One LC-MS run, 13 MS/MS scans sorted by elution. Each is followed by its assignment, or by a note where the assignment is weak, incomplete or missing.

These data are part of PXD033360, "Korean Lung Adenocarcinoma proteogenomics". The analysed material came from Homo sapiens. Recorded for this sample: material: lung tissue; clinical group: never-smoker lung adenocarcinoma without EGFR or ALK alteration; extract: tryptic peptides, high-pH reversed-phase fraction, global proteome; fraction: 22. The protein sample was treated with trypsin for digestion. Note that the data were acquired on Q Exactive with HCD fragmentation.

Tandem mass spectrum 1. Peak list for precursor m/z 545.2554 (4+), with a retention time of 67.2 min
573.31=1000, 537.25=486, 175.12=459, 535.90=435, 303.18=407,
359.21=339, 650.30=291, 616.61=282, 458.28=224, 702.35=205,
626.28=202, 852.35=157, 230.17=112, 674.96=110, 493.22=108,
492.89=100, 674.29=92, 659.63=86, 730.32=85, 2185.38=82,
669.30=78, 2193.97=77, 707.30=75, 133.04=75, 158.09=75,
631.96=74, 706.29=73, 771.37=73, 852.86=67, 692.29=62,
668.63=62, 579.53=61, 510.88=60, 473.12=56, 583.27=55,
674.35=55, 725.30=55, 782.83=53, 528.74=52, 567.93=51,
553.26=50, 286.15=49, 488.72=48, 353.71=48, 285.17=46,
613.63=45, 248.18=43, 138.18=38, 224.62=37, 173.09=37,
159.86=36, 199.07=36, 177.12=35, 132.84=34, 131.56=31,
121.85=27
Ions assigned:
m/z 175.12: y1 +R
m/z 303.18: y2 +Q
m/z 706.29: y6
m/z 488.72: y8(2+) +NR
m/z 537.25: y9(2+) +P
m/z 492.89: y12(3+) +C[Carbamidomethyl]SR
m/z 535.90: y13(3+) +E
m/z 359.21: b1 +[TMT6plex]-E
m/z 458.28: b2 +V
m/z 573.31: b3 +D
m/z 702.35: b4 +E
m/z 553.26: b7(2+) +C[Carbamidomethyl]SR
m/z 668.63: b15(3+)
m/z 158.09: y1-17
m/z 285.17: y2-18
m/z 286.15: y2-17
m/z 528.74: y9-17(2+)
m/z 730.32: y12-17(2+)
m/z 852.35: y14-17(2+)
m/z 650.30: b9-17(2+)
m/z 674.35: a4
m/z 133.04: immonium C(cam)
m/z 230.17: tag ion
m/z 493.22: y12(3+) M+1
Candidate sequences:
#1 [TMT6plex]-EVDEC[Carbamidomethyl]SRPNRGGC[Carbamidomethyl]EQR (confident, 98%)

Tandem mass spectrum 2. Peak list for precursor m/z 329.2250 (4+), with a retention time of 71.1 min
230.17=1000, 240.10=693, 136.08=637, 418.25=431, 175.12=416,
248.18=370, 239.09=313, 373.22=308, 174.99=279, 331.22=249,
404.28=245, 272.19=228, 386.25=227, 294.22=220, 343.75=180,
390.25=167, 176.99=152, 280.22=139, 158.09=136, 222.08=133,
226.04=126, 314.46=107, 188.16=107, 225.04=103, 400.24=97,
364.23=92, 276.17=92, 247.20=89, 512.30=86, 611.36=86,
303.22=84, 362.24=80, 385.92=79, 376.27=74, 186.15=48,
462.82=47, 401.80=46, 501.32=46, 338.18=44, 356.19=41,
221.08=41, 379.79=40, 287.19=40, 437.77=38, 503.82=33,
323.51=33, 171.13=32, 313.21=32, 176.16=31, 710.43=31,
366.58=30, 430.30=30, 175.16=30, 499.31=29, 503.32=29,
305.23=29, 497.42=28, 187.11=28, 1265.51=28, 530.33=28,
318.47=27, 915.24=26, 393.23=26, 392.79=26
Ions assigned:
m/z 175.12: y1 +R
m/z 276.17: y2 +T
m/z 373.22: y3 +P
m/z 187.11: y3(2+)
m/z 364.23: y6(2+) +VVR
m/z 294.22: b1(2+) +[TMT6plex]-K[TMT6plex]
m/z 343.75: b2(2+) +V
m/z 158.09: y1-17
m/z 356.19: y3-17
m/z 512.30: y4-17
m/z 611.36: y5-17
m/z 710.43: y6-17
m/z 462.82: b4-17(2+)
m/z 230.17: tag ion
Candidate sequences:
#1 [TMT6plex]-K[TMT6plex]VVRPTR (fairly confident, 90%)

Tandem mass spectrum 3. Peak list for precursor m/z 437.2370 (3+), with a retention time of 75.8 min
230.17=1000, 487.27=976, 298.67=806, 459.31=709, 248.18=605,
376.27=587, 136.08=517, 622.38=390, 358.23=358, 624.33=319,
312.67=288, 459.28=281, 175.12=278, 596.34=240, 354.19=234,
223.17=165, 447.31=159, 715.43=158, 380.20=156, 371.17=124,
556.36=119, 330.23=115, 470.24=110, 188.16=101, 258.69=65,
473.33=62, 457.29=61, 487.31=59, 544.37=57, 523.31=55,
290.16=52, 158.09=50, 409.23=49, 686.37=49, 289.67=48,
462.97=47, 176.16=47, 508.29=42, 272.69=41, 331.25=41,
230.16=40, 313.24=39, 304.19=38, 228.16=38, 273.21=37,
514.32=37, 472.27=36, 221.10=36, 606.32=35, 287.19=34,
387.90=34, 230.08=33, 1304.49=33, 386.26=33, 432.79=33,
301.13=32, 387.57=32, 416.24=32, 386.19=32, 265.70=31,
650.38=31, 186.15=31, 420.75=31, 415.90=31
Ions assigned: -
Candidate sequences: unknown

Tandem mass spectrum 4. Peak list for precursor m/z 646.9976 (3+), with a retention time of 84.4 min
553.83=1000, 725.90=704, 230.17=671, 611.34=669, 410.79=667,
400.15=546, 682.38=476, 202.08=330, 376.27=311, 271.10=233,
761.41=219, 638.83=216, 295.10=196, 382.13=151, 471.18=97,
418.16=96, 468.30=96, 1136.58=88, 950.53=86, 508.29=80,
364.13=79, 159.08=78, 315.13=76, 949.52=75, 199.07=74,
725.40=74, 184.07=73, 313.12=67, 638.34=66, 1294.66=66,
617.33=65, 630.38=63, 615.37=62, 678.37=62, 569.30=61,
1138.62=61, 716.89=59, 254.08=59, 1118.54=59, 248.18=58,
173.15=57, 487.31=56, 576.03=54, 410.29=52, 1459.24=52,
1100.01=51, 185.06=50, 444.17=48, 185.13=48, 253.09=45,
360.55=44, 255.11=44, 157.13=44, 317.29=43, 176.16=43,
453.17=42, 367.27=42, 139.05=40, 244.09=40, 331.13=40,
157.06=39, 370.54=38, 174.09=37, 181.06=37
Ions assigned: -
Candidate sequences: none found

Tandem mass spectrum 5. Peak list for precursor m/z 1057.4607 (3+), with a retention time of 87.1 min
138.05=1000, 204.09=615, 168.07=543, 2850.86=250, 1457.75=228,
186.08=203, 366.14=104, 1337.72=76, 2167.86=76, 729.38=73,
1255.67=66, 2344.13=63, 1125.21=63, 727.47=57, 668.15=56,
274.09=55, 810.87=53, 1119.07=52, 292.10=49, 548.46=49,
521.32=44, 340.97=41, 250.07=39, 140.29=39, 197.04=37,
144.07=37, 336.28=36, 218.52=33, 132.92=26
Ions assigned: -
Candidate sequences: no peptide assigned

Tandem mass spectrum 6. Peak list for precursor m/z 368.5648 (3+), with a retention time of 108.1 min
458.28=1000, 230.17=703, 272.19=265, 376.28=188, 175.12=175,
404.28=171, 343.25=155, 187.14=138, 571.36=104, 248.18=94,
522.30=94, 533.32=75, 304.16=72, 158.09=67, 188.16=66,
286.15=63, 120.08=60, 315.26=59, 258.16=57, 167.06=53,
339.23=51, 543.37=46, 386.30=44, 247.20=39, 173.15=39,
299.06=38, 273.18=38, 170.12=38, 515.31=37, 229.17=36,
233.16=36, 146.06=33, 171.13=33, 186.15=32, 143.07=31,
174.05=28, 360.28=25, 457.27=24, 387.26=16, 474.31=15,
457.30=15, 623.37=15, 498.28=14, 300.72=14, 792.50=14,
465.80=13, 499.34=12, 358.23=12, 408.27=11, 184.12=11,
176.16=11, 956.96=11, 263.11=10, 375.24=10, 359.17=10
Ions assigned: -
Candidate sequences: no peptide assigned

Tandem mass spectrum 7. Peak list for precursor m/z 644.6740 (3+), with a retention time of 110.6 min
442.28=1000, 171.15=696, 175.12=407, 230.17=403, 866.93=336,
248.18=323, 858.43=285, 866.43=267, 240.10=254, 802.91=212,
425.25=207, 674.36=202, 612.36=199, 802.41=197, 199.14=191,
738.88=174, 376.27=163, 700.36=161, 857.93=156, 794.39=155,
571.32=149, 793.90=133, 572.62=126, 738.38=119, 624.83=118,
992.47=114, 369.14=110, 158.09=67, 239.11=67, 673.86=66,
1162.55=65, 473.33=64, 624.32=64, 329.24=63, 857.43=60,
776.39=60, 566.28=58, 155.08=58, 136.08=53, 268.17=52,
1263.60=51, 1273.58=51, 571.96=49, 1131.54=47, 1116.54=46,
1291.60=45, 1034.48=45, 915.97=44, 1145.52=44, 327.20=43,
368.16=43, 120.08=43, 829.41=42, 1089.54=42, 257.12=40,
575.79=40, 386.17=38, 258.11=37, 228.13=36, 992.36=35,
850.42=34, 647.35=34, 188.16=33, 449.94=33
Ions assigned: -
Candidate sequences: no confident match

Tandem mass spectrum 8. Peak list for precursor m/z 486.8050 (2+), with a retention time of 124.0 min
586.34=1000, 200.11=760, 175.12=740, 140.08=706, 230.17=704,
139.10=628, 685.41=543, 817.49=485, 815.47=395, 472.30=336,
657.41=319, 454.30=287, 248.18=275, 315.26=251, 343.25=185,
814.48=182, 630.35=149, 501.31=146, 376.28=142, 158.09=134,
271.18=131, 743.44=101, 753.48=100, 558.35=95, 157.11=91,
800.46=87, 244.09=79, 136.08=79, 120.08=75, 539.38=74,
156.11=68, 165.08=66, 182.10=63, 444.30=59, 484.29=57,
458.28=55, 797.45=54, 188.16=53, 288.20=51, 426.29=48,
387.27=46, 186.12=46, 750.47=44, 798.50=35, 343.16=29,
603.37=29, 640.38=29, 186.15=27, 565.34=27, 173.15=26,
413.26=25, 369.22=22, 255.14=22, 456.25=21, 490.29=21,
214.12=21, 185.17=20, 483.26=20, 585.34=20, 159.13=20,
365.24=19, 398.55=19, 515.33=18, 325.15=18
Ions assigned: -
Candidate sequences: unassigned

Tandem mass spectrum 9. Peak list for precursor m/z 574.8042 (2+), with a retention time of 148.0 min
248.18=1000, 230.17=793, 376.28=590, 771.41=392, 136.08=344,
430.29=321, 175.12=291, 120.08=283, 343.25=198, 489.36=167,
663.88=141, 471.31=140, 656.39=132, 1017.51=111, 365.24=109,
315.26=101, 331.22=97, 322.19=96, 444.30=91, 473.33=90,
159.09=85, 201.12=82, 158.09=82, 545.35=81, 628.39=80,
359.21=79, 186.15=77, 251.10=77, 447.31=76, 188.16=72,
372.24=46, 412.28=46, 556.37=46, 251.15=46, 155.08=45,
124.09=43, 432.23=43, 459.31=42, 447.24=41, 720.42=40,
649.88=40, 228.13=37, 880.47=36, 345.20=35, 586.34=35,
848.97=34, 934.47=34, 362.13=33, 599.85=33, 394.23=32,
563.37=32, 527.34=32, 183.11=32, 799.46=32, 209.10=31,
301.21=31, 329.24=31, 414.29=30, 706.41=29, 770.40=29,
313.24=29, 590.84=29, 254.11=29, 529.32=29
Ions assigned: -
Candidate sequences: none found

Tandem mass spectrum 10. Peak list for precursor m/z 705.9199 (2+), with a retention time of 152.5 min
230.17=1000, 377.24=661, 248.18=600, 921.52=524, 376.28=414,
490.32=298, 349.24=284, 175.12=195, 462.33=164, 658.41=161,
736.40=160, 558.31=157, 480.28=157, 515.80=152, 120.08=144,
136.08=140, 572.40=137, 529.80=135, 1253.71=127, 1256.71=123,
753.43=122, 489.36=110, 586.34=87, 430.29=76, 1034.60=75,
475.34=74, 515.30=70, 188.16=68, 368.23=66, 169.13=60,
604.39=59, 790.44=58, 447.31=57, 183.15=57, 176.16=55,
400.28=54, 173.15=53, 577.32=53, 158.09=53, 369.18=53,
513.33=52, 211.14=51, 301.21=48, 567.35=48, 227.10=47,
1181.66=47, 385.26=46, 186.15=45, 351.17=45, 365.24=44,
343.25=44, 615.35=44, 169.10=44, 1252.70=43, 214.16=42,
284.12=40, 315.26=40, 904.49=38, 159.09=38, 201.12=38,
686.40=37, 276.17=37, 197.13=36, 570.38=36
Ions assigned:
m/z 175.12: y1 +R
m/z 385.26: y3 +PL
m/z 753.43: y7
m/z 921.52: y9 +PA
m/z 1034.60: y10 +I
m/z 377.24: b1 +[TMT6plex]-F
m/z 490.32: b2 +I
m/z 658.41: b4 +PA
m/z 158.09: y1-17
m/z 368.23: y3-17
m/z 736.40: y7-17
m/z 904.49: y9-17
m/z 349.24: a1
m/z 462.33: a2
m/z 369.18: int PPSS
m/z 120.08: immonium F
m/z 230.17: tag ion
Candidate sequences:
#1 [TMT6plex]-FIPAPPSSPLR (leaning, 70%)
#2 none of these (doubtful, 30%)

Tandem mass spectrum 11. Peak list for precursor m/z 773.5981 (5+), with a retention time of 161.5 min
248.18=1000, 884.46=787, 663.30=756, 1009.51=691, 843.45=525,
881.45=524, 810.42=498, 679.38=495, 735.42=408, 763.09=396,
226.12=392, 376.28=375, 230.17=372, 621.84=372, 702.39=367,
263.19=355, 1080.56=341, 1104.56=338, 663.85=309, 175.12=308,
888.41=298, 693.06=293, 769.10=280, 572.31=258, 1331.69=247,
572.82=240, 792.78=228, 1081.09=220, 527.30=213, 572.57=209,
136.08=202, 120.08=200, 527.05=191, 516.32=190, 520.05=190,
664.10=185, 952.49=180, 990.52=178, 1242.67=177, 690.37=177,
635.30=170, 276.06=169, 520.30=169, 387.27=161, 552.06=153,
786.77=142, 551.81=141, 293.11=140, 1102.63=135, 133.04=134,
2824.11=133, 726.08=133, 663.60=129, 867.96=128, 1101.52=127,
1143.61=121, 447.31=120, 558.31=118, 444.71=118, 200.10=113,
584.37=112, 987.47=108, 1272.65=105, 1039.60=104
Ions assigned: -
Candidate sequences: not identified

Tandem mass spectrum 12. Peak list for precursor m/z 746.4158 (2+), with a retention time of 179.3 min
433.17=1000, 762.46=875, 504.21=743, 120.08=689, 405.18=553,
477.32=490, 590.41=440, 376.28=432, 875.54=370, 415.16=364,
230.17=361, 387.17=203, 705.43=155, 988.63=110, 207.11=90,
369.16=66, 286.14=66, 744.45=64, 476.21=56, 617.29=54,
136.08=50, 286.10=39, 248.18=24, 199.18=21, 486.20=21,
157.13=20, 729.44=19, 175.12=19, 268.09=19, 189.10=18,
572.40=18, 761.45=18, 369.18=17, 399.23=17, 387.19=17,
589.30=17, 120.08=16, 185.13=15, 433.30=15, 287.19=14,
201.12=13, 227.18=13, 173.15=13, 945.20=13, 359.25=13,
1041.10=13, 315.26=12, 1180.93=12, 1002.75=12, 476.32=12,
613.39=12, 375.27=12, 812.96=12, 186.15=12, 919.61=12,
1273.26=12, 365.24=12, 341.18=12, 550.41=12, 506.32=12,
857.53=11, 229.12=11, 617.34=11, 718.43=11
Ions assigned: -
Candidate sequences: no confident match

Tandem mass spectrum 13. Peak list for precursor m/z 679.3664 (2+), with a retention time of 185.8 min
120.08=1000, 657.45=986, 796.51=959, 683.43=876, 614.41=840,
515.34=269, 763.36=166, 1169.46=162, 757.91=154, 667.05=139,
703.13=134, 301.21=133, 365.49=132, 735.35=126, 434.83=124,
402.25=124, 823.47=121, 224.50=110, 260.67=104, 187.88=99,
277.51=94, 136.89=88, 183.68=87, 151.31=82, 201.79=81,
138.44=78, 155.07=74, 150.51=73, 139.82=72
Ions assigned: -
Candidate sequences: no reliable match